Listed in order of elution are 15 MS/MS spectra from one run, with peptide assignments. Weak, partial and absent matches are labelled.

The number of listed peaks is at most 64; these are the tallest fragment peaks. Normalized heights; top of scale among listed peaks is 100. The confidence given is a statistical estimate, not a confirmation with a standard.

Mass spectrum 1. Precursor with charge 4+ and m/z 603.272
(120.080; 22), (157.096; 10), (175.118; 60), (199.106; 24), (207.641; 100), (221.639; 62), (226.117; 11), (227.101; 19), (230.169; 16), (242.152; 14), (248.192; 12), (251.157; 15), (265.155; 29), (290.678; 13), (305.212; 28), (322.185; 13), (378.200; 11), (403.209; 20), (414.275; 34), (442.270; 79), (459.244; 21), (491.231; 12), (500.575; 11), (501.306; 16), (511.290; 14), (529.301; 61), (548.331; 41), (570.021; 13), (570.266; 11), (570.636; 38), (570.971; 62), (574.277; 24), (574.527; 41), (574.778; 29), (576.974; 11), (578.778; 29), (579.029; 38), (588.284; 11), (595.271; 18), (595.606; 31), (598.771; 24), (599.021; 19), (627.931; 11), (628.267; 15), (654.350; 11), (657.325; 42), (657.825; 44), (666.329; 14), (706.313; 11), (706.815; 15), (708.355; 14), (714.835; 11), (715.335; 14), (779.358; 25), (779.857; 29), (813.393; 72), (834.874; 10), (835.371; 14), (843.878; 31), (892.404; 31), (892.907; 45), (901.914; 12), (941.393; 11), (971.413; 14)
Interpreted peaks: 175.12: y1 +R; 322.19: y2 +F; 459.24: y3 +H; 588.28: y4 +E; 813.39: y6 +PQ; 706.31: y10^2+; 941.39: y14^2+; 627.93: y14^3+; 442.27: b1 +(+304.21)-H; 221.64: b1^2+; 529.30: b2 +S; 265.16: b2^2+; 378.20: b4^2+ +PE; 657.33: y10-98^2+; 714.84: y11-98^2+; 779.36: y12-98^2+; 843.88: y13-98^2+; 892.40: y14-98^2+; 511.29: b2-18; 491.23: b6-18^2+; 414.28: a1; 501.31: a2; 578.78: p-98^4+; 598.77: p-18^4+; 599.02: p-17^4+; 199.11: int. PE-28; 226.12: int. PQ; 227.10: int. PE; 120.08: immonium F; 305.21: intact tag; 579.03: p-98^4+ iso1; 628.27: y14^3+ iso1; 657.83: y10-98^2+ iso1; 706.82: y10^2+ iso1; 715.34: y11-98^2+ iso1; 779.86: y12-98^2+ iso1; 892.91: y14-98^2+ iso1
Best candidate: (+304.21)-HSPEEDFRQS(+79.97)PQEHFR
Probability: 99%

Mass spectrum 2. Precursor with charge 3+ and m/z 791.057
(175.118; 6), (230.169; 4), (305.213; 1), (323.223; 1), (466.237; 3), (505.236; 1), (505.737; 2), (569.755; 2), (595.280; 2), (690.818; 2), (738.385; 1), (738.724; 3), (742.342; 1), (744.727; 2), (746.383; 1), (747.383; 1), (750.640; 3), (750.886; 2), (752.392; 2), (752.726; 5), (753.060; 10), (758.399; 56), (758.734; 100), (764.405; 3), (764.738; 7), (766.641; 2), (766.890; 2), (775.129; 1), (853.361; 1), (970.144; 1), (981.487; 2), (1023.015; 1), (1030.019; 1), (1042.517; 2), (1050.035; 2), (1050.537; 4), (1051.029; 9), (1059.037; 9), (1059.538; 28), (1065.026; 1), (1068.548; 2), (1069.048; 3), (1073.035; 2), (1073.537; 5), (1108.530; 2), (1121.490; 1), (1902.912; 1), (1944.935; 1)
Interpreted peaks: 175.12: y1 +R; 466.24: y3 +YQ; 595.28: y4 +E; 853.36: y6 +EE; 505.24: y7^2+ +R; 569.76: y8^2+ +E; 690.82: y10^2+ +IE; 1050.04: b12-98^2+; 758.40: p-98^3+; 305.21: intact tag; 758.73: p-98^3+ iso1
Best candidate: (+304.21)-S(+79.97)K(+304.21)SIEEREEEYQR
Probability: 55%
Runners-up: (+304.21)-SK(+304.21)S(+79.97)IEEREEEYQR, 45%
The site of the modification is ambiguous.

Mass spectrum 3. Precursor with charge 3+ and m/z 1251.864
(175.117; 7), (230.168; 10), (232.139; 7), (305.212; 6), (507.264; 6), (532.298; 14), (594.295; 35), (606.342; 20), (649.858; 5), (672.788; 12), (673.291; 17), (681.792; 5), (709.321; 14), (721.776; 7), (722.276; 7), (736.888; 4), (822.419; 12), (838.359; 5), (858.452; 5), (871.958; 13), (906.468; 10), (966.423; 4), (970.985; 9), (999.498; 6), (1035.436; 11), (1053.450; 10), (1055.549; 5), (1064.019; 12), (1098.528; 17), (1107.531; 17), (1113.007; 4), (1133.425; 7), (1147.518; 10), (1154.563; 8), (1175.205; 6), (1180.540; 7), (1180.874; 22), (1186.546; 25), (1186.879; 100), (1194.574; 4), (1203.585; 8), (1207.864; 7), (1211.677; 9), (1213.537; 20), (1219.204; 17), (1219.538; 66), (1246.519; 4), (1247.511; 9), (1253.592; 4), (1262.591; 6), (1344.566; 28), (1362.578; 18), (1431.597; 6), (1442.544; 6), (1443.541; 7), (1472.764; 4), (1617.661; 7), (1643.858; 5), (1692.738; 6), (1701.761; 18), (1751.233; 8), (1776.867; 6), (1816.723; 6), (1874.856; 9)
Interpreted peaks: 175.12: y1 +R; 232.14: y2 +G; 507.26: y4 +FQ; 594.30: y5 +S; 709.32: y6 +D; 838.36: y7 +E; 966.42: y8 +Q; 1133.43: y9 +S(+79.97); 1442.54: y12 +PPD; 721.78: y12^2+; 1211.68: b6; 606.34: b6^2+; 649.86: b7^2+ +S; 1472.76: b9 +SS; 736.89: b9^2+; 822.42: b11^2+ +GN; 871.96: b12^2+ +V; 1113.01: b16^2+; 1035.44: y9-98; 1247.51: y11-98; 1344.57: y12-98; 672.79: y12-98^2+; 1431.60: y13-98; 1617.66: y15-98; 906.47: b13-98^2+; 970.99: b14-98^2+; 999.50: b15-98^2+; 1064.02: b16-98^2+; 1107.53: b17-98^2+; 1147.52: b17-18^2+; 1219.20: p-98^3+; 305.21: intact tag; 673.29: y12-98^2+ iso1; 722.28: y12^2+ iso1; 1219.54: p-98^3+ iso1; 1443.54: y12 iso1
Best candidate: (+304.21)-NK(+304.21)GTSDSSSGNVS(+79.97)EGESPPDS(+79.97)QEDSFQGR
Probability: 95%

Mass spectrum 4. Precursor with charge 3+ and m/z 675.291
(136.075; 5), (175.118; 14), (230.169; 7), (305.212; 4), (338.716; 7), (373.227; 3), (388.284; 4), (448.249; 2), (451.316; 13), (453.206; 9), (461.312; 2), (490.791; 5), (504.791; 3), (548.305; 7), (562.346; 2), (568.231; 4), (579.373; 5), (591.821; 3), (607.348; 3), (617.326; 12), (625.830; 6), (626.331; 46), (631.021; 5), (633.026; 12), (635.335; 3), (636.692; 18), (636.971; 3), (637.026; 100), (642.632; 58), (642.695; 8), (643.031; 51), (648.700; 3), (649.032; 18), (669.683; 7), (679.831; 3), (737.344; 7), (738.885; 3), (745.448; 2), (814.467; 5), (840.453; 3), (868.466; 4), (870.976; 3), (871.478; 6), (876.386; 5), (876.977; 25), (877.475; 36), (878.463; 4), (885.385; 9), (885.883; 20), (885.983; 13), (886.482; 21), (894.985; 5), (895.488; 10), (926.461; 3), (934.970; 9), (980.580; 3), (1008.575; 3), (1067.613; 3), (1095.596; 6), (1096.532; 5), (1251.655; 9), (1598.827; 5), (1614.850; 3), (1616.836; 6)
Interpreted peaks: 175.12: y1 +R; 453.21: y3 +YD; 568.23: y4 +D; 679.83: b9-98^2+; 737.34: b10-98^2+; 876.39: b12-98^2+; 642.63: p-98^3+; 136.08: immonium Y; 305.21: intact tag
Best candidate: (+304.21)-NVYS(+79.97)SSRYDDYDR
Probability: 35%
Runners-up: (+304.21)-NVYSS(+79.97)SRYDDYDR, 30%; (+304.21)-NVYSSS(+79.97)RYDDYDR, 20%
The site of the modification is ambiguous.

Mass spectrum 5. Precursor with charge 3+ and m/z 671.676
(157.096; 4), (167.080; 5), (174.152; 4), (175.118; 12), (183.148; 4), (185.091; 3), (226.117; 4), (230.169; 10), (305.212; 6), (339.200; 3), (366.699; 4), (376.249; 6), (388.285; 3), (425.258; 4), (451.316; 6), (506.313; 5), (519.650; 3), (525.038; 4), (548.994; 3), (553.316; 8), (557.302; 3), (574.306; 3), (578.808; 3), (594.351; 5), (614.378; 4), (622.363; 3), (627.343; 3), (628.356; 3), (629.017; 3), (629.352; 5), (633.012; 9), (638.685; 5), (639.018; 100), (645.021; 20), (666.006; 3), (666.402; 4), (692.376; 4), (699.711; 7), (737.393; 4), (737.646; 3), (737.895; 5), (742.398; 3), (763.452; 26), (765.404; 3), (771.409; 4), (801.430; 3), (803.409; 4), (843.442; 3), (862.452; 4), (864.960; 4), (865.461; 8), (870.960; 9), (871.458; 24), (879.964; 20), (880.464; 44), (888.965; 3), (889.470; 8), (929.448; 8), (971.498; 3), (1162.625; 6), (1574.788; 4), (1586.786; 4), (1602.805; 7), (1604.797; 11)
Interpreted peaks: 451.32: y1 +K(+304.21); 614.38: y2 +Y; 506.31: y5^2+ +RLQ; 692.38: y8^2+ +ENE; 376.25: b1 +(+304.21)-A; 639.02: p-98^3+; 666.01: p-17^3+; 305.21: intact tag
Best candidate: (+304.21)-AS(+79.97)SENERLQYK(+304.21)
Probability: 50%
Runners-up: (+304.21)-ASS(+79.97)ENERLQYK(+304.21), 45%
The site of the modification is ambiguous.

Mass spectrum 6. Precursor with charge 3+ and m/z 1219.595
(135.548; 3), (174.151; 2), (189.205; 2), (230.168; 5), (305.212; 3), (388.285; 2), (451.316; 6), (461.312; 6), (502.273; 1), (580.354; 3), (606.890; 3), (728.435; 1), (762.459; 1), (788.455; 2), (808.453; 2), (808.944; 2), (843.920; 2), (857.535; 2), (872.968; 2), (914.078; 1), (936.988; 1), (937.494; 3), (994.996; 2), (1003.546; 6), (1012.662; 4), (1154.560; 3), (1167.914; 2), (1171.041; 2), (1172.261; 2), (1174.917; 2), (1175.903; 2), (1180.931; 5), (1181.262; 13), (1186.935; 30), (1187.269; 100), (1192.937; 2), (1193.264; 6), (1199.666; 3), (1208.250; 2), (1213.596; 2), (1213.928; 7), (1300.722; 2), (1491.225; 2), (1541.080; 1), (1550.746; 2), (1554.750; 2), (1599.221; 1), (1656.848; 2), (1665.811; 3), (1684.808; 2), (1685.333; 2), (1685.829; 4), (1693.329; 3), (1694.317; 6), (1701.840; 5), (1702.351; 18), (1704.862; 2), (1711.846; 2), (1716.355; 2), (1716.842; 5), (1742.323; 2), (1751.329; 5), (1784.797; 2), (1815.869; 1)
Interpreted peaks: 451.32: y1 +K(+304.21); 580.35: y2 +E; 1012.66: y3 +K(+304.21); 606.89: y5^2+ +TV; 728.44: y7^2+ +NE; 808.45: y8^2+ +C(+57.02); 872.97: y9^2+ +E; 937.49: y10^2+ +E; 995.00: y11^2+ +D; 461.31: b1 +(+304.21)-R; 788.46: b4 +PTE; 1003.55: b6 +TN; 502.27: b6^2+; 1199.67: b8 +PV; 1300.72: b9 +T; 1685.83: b13-98; 1554.75: b22-98^2+; 1186.94: p-98^3+; 1213.60: p-18^3+; 1213.93: p-17^3+; 305.21: intact tag; 1187.27: p-98^3+ iso1
Best candidate: (+304.21)-RPTETNPVTS(+79.97)NSDEEC(+57.02)NETVK(+304.21)EK(+304.21)
Probability: 55%
Runners-up: (+304.21)-RPTETNPVTSNS(+79.97)DEEC(+57.02)NETVK(+304.21)EK(+304.21), 40%
The site of the modification is ambiguous.

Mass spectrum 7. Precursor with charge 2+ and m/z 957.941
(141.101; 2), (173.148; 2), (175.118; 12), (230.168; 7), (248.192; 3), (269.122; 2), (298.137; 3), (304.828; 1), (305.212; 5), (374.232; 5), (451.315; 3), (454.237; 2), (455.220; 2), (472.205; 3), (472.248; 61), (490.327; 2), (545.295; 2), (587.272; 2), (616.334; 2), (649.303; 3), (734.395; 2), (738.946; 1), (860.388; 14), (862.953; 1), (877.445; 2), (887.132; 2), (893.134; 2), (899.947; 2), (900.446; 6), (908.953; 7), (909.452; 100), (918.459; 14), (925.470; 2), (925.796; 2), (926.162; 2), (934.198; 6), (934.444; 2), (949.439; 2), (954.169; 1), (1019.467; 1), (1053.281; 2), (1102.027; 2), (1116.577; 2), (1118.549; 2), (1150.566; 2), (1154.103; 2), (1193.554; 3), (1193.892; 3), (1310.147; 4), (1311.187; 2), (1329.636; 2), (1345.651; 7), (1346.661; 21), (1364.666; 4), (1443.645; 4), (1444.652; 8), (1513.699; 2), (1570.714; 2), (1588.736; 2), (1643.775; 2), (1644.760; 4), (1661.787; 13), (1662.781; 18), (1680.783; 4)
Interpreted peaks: 175.12: y1 +R; 472.25: y4 +PAE; 587.27: y5 +D; 1329.64: y14; 472.21: b1 +(+304.21)-S(+79.97); 1443.65: b13; 454.24: y4-18; 455.22: y4-17; 925.47: y9-18; 545.30: b4-98; 616.33: b5-98; 1345.65: b13-98; 908.95: p-98^2+; 949.44: p-17^2+; 298.14: int. PAE; 305.21: intact tag
Best candidate: (+304.21)-S(+79.97)GGGAGSNGSVLDPAER
Probability: 90%

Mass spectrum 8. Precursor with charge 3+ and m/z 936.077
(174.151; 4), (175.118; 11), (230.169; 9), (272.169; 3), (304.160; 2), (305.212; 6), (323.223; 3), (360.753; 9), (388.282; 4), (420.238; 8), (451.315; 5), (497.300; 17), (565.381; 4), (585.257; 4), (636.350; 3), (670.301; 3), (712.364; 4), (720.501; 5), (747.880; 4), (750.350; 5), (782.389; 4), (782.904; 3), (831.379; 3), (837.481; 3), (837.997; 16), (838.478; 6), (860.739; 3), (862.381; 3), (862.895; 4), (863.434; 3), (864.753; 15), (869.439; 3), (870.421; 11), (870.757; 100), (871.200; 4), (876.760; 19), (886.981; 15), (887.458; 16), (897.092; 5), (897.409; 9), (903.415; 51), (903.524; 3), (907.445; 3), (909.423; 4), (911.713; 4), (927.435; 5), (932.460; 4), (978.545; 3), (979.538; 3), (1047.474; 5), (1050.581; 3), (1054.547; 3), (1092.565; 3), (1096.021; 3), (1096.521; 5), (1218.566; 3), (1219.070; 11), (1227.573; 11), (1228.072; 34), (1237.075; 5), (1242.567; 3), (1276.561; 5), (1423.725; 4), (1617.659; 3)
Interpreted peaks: 175.12: y1 +R; 720.50: y3 +LK(+304.21); 360.75: y3^2+; 497.30: y6^2+ +SAD; 1423.73: y10; 712.36: y10^2+; 747.88: y11^2+ +A; 831.38: y12^2+ +S(+79.97); 420.24: b1 +(+304.21)-D; 750.35: b4 +SNE; 863.43: b5 +L; 782.39: y12-98^2+; 932.46: b6-98; 1047.47: b7-98; 903.42: p-98^3+; 305.21: intact tag
Best candidate: (+304.21)-DSNELS(+79.97)DS(+79.97)AGEEDSADLK(+304.21)R
Probability: 99%

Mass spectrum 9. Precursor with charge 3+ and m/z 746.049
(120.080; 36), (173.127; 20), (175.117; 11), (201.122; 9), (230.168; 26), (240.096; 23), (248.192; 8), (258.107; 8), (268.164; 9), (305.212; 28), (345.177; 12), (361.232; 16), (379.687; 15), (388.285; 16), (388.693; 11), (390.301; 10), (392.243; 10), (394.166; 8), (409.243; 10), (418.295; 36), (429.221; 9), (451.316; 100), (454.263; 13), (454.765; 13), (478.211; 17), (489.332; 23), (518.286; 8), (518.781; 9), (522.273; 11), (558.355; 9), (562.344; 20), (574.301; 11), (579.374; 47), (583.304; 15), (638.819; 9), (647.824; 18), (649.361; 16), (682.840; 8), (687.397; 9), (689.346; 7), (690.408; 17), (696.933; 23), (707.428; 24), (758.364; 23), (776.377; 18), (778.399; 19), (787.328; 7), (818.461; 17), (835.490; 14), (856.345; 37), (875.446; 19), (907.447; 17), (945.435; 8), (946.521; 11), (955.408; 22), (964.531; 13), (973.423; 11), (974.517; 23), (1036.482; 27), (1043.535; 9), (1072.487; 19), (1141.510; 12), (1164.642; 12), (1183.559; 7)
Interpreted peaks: 451.32: y1 +K(+304.21); 579.37: y2 +Q; 707.43: y3 +Q; 835.49: y4 +Q; 964.53: y5 +E; 1164.64: y7 +SL; 392.24: b1 +(+304.21)-S; 787.33: b5; 973.42: b7 +SV; 1072.49: b8 +V; 562.34: y2-17; 690.41: y3-17; 818.46: y4-17; 946.52: y5-18; 518.29: b3-98; 689.35: b5-98; 776.38: b6-98; 856.35: b6-18; 875.45: b7-98; 955.41: b7-18; 974.52: b8-98; 1141.51: b9-18; 945.44: a7; 173.13: int. SL-28; 201.12: int. SL; 240.10: int. EQ-18; 258.11: int. EQ; 305.21: intact tag
Best candidate: (+304.21)-SGS(+79.97)NGSVVSLEQQQK(+304.21)
Probability: 98%

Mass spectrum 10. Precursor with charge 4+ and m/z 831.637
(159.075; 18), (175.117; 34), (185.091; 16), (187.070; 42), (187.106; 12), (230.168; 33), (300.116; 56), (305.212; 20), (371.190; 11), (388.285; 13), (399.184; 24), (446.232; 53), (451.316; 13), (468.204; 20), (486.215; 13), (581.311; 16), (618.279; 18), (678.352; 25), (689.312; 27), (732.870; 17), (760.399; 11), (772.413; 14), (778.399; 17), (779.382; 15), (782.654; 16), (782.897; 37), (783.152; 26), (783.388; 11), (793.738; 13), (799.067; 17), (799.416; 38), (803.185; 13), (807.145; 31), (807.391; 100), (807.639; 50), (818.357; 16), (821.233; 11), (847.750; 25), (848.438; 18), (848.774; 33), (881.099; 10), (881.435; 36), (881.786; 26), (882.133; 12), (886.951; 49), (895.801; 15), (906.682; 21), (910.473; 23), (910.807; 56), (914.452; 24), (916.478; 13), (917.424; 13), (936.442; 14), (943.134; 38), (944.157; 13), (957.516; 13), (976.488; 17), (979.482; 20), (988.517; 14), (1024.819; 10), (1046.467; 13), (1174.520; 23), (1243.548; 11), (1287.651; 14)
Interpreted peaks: 175.12: y1 +R; 446.23: y4 +AAE; 618.28: y6 +GD; 689.31: y7 +A; 818.36: y8 +E; 917.42: y9 +V; 1046.47: y10 +E; 1174.52: y12 +GA; 185.09: b2 +(+42.01)-AA; 300.12: b3 +D; 399.18: b4 +V; 486.22: b5 +S; 979.48: b9; 1243.55: y13-98; 886.95: y15-98^2+; 468.20: b5-18; 678.35: b13-98^2+; 371.19: a4; 807.15: p-98^4+; 305.21: intact tag; 807.39: p-98^4+ iso1; 807.64: p-98^4+ iso2
Best candidate: (+42.01)-AADVSVTHRPPLS(+79.97)PK(+304.21)S(+79.97)GAEVEAGDAAER
Probability: 95%

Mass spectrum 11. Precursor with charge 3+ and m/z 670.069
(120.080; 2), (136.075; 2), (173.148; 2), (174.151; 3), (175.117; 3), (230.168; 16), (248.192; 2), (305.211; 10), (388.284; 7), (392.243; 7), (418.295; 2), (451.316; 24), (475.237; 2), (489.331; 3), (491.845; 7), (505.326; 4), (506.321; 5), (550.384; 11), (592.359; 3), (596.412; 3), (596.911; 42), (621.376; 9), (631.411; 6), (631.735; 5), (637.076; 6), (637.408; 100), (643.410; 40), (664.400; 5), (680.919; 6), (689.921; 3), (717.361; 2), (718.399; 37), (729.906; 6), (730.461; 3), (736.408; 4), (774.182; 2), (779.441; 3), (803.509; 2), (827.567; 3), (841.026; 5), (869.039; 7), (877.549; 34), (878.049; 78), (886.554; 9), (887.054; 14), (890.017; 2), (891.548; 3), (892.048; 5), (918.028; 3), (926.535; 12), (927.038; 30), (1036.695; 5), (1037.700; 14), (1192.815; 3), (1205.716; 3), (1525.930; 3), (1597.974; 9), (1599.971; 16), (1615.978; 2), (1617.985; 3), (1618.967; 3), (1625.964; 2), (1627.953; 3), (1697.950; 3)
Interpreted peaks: 451.32: y1 +K(+304.21); 550.38: y2 +V; 491.85: y3^2+ +K(+304.21); 1192.82: y5 +PL; 596.91: y5^2+; 392.24: b1 +(+304.21)-S; 505.33: b2 +L; 592.36: b3 +S; 729.91: b8^2+; 779.44: b9^2+ +V; 718.40: b5-98; 680.92: b8-98^2+; 637.41: p-98^3+; 305.21: intact tag
Best candidate: (+304.21)-SLSGS(+79.97)PLK(+304.21)VK(+304.21)
Probability: 99%

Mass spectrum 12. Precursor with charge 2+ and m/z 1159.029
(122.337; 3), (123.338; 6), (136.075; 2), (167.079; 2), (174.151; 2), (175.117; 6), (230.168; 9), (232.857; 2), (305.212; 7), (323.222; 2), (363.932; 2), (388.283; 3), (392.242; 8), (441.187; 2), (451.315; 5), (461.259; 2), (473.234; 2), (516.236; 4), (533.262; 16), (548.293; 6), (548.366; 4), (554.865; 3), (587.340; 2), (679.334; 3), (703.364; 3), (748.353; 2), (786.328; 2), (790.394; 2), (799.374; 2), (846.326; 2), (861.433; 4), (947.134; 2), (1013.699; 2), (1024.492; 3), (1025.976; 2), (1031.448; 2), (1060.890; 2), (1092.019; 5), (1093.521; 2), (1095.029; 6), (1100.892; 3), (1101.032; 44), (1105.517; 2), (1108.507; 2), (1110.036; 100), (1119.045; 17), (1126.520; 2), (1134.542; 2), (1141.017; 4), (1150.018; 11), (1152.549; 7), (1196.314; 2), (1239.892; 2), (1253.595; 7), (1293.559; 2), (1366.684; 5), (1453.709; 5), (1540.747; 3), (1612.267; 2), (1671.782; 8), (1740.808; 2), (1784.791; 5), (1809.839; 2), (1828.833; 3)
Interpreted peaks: 175.12: y1 +R; 533.26: y5; 703.36: y7 +GI; 790.39: y8 +S; 861.43: y9 +A; 1024.49: y10 +Y; 1152.55: y12 +GA; 1253.60: y13 +T; 1366.68: y14 +L; 1453.71: y15 +S; 1540.75: y16 +S; 1671.78: y17 +M; 392.24: b1 +(+304.21)-S; 1293.56: b10; 1784.79: b15; 516.24: y5-17; 1134.54: y12-18; 1740.81: y18-98; 461.26: b2-18; 548.29: b3-98; 679.33: b4-98; 846.33: b5-18; 1110.04: p-98^2+; 1150.02: p-18^2+; 136.08: immonium Y; 305.21: intact tag
Best candidate: (+304.21)-SSS(+79.97)MSSLTGAYASGIPSSSR
Probability: 70%
Runners-up: (+304.21)-SS(+79.97)SMSSLTGAYASGIPSSSR, 25%
The site of the modification is ambiguous.

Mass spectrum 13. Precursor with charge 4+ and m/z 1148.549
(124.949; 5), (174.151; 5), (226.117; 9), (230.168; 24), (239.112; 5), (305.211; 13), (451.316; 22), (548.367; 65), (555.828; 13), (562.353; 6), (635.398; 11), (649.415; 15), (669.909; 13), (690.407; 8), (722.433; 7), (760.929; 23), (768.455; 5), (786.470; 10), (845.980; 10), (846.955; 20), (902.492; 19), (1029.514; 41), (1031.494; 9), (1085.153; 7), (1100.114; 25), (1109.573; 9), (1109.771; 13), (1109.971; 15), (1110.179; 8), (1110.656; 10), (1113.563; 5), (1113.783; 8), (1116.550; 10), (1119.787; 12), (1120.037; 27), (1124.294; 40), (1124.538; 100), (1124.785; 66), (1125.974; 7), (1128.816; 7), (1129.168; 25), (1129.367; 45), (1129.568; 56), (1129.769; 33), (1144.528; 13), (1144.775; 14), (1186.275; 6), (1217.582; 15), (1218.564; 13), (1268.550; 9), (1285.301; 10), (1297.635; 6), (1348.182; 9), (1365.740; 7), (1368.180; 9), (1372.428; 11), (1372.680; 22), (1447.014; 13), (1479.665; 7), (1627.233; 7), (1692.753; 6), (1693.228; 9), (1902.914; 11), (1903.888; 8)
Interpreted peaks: 451.32: y1 +K(+304.21); 548.37: y2 +P; 649.42: y3 +T; 786.47: y4 +H; 1110.66: y7 +PQV; 555.83: y7^2+; 562.35: b2 +(+304.21)-TR; 902.49: b5 +QPD; 760.93: b8^2+ +AK(+304.21)D; 846.96: b10^2+ +GD; 1029.51: b13^2+ +SYD; 768.46: y4-18; 1218.56: y18-98^2+; 305.21: intact tag
Best candidate: (+304.21)-TRQPDAK(+304.21)DGDSYDPYDFS(+79.97)DTEEEMPQVHTPK(+304.21)
Probability: 65%
Runners-up: (+304.21)-TRQPDAK(+304.21)DGDSYDPYDFSDT(+79.97)EEEMPQVHTPK(+304.21), 20%
The site of the modification is ambiguous.

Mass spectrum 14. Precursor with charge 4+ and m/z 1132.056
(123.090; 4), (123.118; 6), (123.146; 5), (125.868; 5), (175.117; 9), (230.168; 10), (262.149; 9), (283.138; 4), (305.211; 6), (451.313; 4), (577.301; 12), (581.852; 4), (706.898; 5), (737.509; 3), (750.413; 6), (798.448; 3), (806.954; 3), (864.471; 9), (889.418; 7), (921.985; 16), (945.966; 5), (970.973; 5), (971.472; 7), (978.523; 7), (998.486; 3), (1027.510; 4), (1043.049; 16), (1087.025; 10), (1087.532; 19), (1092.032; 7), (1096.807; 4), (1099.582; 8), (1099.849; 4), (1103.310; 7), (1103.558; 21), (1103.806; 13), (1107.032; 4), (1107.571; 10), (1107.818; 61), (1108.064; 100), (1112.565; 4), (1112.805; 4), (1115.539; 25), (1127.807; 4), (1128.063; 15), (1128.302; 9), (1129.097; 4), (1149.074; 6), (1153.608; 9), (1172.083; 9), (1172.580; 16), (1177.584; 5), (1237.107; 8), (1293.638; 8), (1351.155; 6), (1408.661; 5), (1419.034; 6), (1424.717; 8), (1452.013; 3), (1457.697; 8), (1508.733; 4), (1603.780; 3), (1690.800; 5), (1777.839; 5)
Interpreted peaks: 175.12: y1 +R; 262.15: y2 +S; 1153.61: y7; 577.30: y7^2+; 1603.78: y11; 1690.80: y12 +S; 1777.84: y13 +S; 889.42: y13^2+; 945.97: y14^2+ +L; 1087.03: y17^2+ +PGQ; 1115.54: y18^2+ +G; 1172.08: y19^2+ +I; 737.51: b1 +(+304.21)-K(+304.21); 970.97: b11^2+; 1027.51: b12^2+ +L; 1092.03: b13^2+ +E; 1107.03: y18-17^2+; 581.85: b5-98^2+; 706.90: b7-98^2+; 750.41: b8-98^2+; 806.95: b9-98^2+; 864.47: b10-98^2+; 921.99: b11-98^2+; 978.52: b12-98^2+; 1043.05: b13-98^2+; 1099.58: b14-98^2+; 1107.57: p-98^4+; 1127.81: p-17^4+; 283.14: int. PGQ; 305.21: intact tag; 971.47: b11^2+ iso1; 1087.53: y17^2+ iso1; 1128.06: p-17^4+ iso1; 1172.58: y19^2+ iso1
Best candidate: (+304.21)-K(+304.21)IS(+79.97)ENSYSLDDLEIGPGQLSSSTFDSEK(+304.21)NESR
Probability: 90%
Runners-up: (+304.21)-K(+304.21)ISENS(+79.97)YSLDDLEIGPGQLSSSTFDSEK(+304.21)NESR, 10%
The site of the modification is ambiguous.

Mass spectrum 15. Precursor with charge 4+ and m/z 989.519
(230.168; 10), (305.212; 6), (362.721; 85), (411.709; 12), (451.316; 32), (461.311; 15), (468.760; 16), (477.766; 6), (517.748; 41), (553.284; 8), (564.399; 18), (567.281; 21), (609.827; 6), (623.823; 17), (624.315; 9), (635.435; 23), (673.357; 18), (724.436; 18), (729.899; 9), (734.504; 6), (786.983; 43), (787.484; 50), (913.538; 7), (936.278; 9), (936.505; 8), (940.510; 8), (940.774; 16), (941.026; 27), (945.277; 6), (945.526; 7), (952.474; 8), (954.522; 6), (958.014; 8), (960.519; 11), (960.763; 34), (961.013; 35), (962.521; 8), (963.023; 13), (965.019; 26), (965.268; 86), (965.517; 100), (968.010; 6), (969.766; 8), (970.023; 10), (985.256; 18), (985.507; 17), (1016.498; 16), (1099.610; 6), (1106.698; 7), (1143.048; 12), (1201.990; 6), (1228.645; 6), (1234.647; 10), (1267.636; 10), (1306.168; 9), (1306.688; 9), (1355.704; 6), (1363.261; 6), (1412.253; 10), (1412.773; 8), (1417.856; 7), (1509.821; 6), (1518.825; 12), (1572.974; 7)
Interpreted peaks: 451.32: y1 +K(+304.21); 564.40: y2 +L; 635.44: y3 +A; 734.50: y4 +V; 1106.70: y8; 1572.97: y12; 786.98: y12^2+; 962.52: y15^2+ +PSS(+79.97); 461.31: b1 +(+304.21)-R; 411.71: b4^2+ +PPS(+79.97); 517.75: b6^2+ +PD; 567.28: b7^2+ +V; 623.82: b8^2+ +I; 673.36: b9^2+ +V; 729.90: b10^2+ +L; 952.47: b14^2+; 1016.50: b15^2+ +Q; 913.54: y15-98^2+; 724.44: b4-98; 362.72: b4-98^2+; 936.51: b6-98; 468.76: b6-98^2+; 1143.05: b18-98^2+; 965.02: p-98^4+; 985.26: p-17^4+; 305.21: intact tag; 787.48: y12^2+ iso1; 963.02: y15^2+ iso1; 965.27: p-98^4+ iso1; 965.52: p-98^4+ iso2; 985.51: p-17^4+ iso1
Best candidate: (+304.21)-RPPS(+79.97)PDVIVLSDNEQPSS(+79.97)PRVNGLTTVALK(+304.21)
Probability: 98%

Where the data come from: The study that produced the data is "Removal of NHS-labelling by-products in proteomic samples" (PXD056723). The study covers Homo sapiens and Bos taurus. The sample: strain: Expi293; material: cell line tryptic peptides; treatment: pooled quench conditions; extract: phosphopeptide enriched (Zr IMAC); pooled channels: Tris, hydroxylamine, methylamine quench. The protease used was trypsin. Acquisition details: instrument Orbitrap Ascend, fragmentation HCD.